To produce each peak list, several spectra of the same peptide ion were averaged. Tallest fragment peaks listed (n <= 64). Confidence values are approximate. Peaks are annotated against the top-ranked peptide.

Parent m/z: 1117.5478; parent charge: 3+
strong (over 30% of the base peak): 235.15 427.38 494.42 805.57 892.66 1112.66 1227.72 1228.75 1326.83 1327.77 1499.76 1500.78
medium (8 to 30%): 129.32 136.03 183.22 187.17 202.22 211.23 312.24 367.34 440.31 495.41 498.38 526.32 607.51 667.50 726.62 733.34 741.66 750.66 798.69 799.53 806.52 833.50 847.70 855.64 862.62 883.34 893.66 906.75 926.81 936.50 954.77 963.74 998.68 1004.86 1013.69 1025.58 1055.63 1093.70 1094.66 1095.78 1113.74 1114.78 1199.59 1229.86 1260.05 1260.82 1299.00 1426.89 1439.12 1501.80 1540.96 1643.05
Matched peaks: 494.42 is y4; 1227.72 is y11; 1112.66 is y10; 805.57 is y7; 1326.83 is y12; 1228.75 is y11 iso1; 1499.76 is b14; 892.66 is y8; 1327.77 is y12 iso1; 1500.78 is b14 iso1; 1113.74 is y10 iso1; 495.41 is y4 iso1; 1260.05 is y22^2; 963.74 is b18^2; 954.77 is b18-18^2; 806.52 is y7 iso1; 893.66 is y8 iso1; 607.51 is y5; 136.03 is imm(Y); 1094.66 is y10-18; 855.64 is b16^2; 1199.59 is b12; 1055.63 is y9; 926.81 is y17^2; 1540.96 is y14; 750.66 is b14^2; 833.50 is b9; 1095.78 is y10-18 iso1; 1439.12 is y26^2; 202.22 is b2
Plausible peptides: {"SNSGEGGEDPIRWNPLTDVVDGYSPTLPHLK": 0.99}
PTMs: none
Molecular formula: C147H224N40O50
Backbone bonds with an ion: 16 of 30
Taxon: Zea mays
Residues whose order the peaks leave open: S1-N2, S3-E5, G6-D9, P10-R12, W13-N14, P15-L16, P25-T26, P28-K31

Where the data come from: Organism: Zea mays. The peptide ions were fragmented by HCD. Fragment tolerance: 0.5 m/z.